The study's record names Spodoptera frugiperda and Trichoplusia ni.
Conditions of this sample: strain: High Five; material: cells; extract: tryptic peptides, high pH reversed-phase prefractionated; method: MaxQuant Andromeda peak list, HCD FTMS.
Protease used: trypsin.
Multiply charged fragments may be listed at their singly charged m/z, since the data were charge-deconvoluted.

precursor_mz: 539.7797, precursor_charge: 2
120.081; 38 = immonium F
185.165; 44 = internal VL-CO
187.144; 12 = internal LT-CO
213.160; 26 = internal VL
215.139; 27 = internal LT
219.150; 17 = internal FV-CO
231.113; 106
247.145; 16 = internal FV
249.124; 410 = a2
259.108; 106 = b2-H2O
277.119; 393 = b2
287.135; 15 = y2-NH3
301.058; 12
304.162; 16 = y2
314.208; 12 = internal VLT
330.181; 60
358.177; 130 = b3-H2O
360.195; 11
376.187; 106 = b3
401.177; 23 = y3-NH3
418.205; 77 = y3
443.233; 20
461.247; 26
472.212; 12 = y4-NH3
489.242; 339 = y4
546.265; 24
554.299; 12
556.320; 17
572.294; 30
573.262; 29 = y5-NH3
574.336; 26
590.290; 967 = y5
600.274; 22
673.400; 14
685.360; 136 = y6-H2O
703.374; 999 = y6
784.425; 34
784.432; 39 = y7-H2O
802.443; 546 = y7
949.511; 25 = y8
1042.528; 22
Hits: {"EFVLTANRE": 0.99}
Mods: none; Chemical formula: C47H75N13O16; Precursor error: -0.6 ppm; Explained intensity: 91%; Cleavages seen: 7 of 8; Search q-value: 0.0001; Source protein: Luciferin 4-monooxygenase-like (LOC113493425, A0A7E5VFZ4); Taxon: Trichoplusia ni; Precursor neutral mass: 1077.545 Da